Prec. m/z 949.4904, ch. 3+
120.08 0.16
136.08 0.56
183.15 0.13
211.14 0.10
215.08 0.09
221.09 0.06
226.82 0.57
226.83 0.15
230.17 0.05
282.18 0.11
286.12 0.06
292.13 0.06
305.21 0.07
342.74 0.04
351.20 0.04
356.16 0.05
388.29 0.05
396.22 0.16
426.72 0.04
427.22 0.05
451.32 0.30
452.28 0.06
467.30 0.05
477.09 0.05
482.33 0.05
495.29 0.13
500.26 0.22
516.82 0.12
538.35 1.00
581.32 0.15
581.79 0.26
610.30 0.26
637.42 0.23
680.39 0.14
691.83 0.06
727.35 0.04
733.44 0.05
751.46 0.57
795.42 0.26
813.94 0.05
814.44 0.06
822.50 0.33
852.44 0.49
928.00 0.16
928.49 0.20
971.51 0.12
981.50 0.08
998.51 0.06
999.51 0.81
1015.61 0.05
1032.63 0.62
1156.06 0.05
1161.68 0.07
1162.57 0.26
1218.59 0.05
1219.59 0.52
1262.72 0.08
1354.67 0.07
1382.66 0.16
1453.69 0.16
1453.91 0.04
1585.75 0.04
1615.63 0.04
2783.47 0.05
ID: [TMTpro]-FEVDGFYGYAMTEPIANVSK[TMTpro] (0.99)
Mods: a TMTpro tag on the N-terminus and a TMTpro tag on K20; Calculated mass: 2845.4494 Da; Precursor error: +0.0 ppm; Matched intensity: 73%; Bond coverage: 18 of 19; Observed mass: 2845.449 Da
Peak identities: immonium F (120.08) | immonium Y (136.08) | PI-CO internal (183.15) | PI internal (211.14) | YG internal (221.09) | PIA internal (282.18) | GYA internal (292.13) | intact tag (305.21) | PIAN internal (396.22) | y1 (451.32) | b1 (452.28) | PIANV internal (495.29) | y7 2+ (516.82) | y2 (538.35) | b2 (581.32) | y3 (637.42) | b3 (680.39) | y4 (751.46) | b4 (795.42) | y12 2+ (814.44) | y5 (822.50) | b5 (852.44) | a6 (971.51) | b6-H2O (981.50) | b6 (999.51) | y7-NH3 (1015.61) | y7 (1032.63) | y8 (1161.68) | b7 (1162.57) | b8 (1219.59) | y9 (1262.72) | b9 (1382.66) | b10 (1453.69)

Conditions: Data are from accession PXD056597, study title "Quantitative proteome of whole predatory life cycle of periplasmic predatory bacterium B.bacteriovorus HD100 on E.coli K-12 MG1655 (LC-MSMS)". Taxon: Bdellovibrio bacteriovorus HD100. Sample conditions: strain: HD100 and K-12 MG1655; material: cell pellet; genotype: wild type; medium: Ca/HEPES buffer. The digest was prepared with trypsin. Acquired on Orbitrap Fusion Lumos.